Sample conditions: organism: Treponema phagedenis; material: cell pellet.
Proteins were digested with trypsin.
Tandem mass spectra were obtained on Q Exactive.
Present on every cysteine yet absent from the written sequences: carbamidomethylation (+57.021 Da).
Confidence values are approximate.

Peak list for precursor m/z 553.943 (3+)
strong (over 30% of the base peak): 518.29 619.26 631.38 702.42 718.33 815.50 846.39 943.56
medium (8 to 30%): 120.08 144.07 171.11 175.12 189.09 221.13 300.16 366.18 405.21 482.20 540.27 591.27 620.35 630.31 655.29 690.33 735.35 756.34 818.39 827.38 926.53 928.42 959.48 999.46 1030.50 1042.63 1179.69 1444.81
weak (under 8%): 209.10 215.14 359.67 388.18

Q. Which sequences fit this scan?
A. LGEITFATATDGNHGR [99%]

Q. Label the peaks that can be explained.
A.
F immonium: 120.08
b2: 171.11
y1: 175.12
b3: 300.16
y5: 540.27
y6: 655.29
y7: 756.34
y8: 827.38
y9: 928.42
y10: 999.46
Likely also present: DTGHAHVQIALLTER/3 at m/z 554.30, with y3 405.21, b5 482.20, y4 518.29, b6 619.26, y5 631.38, y6 702.42, b7 718.33, y7 815.50, b8 846.39, y8 943.56, b9 959.48, b10 1030.50, y9 1042.63, y10 1179.69, y13 1444.81